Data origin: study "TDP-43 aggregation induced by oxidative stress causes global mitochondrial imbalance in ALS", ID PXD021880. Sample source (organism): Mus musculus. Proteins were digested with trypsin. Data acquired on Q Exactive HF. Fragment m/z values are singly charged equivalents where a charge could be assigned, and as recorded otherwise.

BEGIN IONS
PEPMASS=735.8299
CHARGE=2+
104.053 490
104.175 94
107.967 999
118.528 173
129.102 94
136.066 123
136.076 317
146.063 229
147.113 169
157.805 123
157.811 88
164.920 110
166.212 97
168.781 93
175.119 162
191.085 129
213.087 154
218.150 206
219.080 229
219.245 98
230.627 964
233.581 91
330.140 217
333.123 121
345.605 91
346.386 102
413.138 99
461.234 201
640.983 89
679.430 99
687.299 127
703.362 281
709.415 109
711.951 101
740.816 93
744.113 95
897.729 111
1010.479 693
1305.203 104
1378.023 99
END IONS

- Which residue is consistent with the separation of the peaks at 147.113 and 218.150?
  A gap of 71.037 fits alanine (A), residue mass 71.037.

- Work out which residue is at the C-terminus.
  The residue is lysine (K).

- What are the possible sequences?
    MSGGQSGYELNEAK (99%)

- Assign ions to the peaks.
  y9 1010.479 | immonium M 104.053 | immonium Y 136.076 | y6 703.362 | b2 219.080 | int SGGQ 330.140 | y2 218.150 | y4 461.234 | y1 147.113 | a2 191.085 | b4 333.123 | y1-H2O 129.102

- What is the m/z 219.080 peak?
  The signal at m/z 219.080 corresponds to b2, namely the first 2 residues (MS), charge 1+.

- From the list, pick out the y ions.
  y1, y2, y4, y6 and y9.